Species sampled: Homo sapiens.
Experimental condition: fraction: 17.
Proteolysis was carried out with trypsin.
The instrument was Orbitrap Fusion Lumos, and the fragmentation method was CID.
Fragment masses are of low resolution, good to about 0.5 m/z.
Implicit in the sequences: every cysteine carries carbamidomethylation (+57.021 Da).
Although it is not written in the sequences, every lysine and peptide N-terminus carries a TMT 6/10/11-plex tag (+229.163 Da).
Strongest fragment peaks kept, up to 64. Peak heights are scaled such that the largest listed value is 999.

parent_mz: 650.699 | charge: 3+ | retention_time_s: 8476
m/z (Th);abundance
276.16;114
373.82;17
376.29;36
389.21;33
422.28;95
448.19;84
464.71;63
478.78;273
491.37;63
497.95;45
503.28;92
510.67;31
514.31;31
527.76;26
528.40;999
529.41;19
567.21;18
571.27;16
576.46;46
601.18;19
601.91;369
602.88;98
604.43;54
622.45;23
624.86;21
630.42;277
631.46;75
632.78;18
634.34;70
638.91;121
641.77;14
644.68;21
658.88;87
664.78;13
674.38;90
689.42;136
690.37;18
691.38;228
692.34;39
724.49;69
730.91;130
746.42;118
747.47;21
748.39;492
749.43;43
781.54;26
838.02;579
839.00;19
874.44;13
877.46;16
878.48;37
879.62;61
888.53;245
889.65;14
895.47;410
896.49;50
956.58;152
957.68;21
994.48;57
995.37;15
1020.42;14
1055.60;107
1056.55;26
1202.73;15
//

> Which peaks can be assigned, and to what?
276.16 -> y2; 389.21 -> y3; 503.28 -> y4; 634.34 -> y5; 691.38 -> y6; 748.39 -> y7; 895.47 -> y8; 448.19 -> y8(2+); 994.48 -> y9; 497.95 -> y9(2+); 576.46 -> b3; 689.42 -> b4; 746.42 -> b5; 422.28 -> b6(2+); 956.58 -> b7; 478.78 -> b7(2+); 1055.60 -> b8; 528.40 -> b8(2+); 1202.73 -> b9; 601.91 -> b9(2+); 630.42 -> b10(2+); 658.88 -> b11(2+); 724.49 -> b12(2+); 781.54 -> b13(2+); 838.02 -> b14(2+); 888.53 -> b15(2+); 674.38 -> y6-17; 878.48 -> y8-17; 879.62 -> b15-18(2+); 690.37 -> b4 isotope; 692.34 -> y6 isotope; 747.47 -> b5 isotope; 749.43 -> y7 isotope; 896.49 -> y8 isotope; 957.68 -> b7 isotope; 995.37 -> y9 isotope; 1056.55 -> b8 isotope

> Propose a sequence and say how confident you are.
AQFIGPLVFGGMNLTR
Confidence: almost certain

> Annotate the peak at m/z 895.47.
At m/z 895.47: y8, corresponding to the last 8 residues (FGGMNLTR), charge 1+.

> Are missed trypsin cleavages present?
There are none.

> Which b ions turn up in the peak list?
b3, b4, b5, b6, b7, b8, b9, b10, b11, b12, b13, b14 and b15.

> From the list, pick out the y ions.
y2, y3, y4, y5, y6, y7, y8 and y9.